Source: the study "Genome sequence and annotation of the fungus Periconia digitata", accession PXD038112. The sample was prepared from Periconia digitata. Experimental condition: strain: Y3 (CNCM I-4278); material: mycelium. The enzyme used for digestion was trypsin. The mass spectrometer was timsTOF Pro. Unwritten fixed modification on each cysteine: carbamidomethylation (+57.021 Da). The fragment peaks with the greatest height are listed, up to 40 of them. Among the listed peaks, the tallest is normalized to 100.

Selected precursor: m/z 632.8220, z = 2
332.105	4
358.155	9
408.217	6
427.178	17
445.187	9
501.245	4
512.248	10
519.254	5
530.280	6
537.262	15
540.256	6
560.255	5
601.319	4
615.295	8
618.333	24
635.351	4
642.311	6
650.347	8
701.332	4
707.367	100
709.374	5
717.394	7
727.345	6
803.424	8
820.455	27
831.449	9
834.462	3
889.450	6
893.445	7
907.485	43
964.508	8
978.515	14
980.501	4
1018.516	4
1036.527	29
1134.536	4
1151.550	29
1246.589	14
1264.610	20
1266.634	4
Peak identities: 332.105: internal DES, 358.155: b3, 408.217: y3, 427.178: b4-H2O, 445.187: b4, 519.254: y4-H2O, 537.262: y4, 540.256: b5-H2O, 615.295: b6, 650.347: y5, 707.367: y6, 803.424: y7-NH3, 820.455: y7, 907.485: y8, 1018.516: y9-H2O, 1036.527: y9, 1134.536: y10-NH3, 1151.550: y10
Best candidate: LDESIGLEFNK [99%]
Modifications: none; Elemental formula: C56H89N13O20; Monoisotopic mass: 1263.6347 Da; Share of listed intensity explained: 66%; Bonds covered: 8 of 10; Species: Periconia digitata; Observed mass: 1263.629 Da; Order taken from the database: F9-K11